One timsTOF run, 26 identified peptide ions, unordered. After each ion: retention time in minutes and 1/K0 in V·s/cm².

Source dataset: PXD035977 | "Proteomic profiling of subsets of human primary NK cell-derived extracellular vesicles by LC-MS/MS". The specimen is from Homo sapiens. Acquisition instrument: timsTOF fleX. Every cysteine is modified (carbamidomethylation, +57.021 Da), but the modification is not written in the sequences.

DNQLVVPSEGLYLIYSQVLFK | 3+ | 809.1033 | 63.0 min | 1.027
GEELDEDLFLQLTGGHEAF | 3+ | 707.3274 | 56.1 min | 0.874
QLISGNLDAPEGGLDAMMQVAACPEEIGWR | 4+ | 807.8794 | 56.9 min | 1.004
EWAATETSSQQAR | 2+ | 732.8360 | 10.8 min | 0.972
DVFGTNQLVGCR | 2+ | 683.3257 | 27.6 min | 0.968
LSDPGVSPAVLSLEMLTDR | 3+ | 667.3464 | 53.2 min | 0.951
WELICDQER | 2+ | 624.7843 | 24.5 min | 0.918
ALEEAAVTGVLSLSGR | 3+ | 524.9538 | 38.5 min | 0.868
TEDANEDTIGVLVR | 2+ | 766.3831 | 27.2 min | 1.020
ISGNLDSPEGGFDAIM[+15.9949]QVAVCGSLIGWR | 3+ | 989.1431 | 56.1 min | 1.159
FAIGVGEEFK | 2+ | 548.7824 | 29.3 min | 0.877
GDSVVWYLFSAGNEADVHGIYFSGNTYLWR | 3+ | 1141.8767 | 57.7 min | 1.128
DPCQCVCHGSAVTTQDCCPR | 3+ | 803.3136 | 12.0 min | 1.004
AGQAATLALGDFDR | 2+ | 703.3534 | 29.0 min | 1.001
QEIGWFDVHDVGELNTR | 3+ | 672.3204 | 37.6 min | 0.857
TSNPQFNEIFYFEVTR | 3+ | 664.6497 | 46.5 min | 0.890
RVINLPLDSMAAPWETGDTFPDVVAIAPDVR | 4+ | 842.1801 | 56.9 min | 1.025
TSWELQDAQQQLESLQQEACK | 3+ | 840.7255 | 42.9 min | 1.027
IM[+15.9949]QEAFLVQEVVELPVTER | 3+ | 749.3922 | 51.3 min | 1.002
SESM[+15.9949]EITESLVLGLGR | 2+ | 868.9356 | 40.6 min | 1.088
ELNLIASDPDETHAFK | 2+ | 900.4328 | 27.6 min | 1.136
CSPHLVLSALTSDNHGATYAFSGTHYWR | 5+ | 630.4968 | 33.0 min | 0.956
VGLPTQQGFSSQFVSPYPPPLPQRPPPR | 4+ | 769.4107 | 38.5 min | 1.008
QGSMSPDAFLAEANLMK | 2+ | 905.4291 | 43.9 min | 1.119
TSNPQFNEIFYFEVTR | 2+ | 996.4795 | 46.5 min | 1.151
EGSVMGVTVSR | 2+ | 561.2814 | 17.9 min | 0.869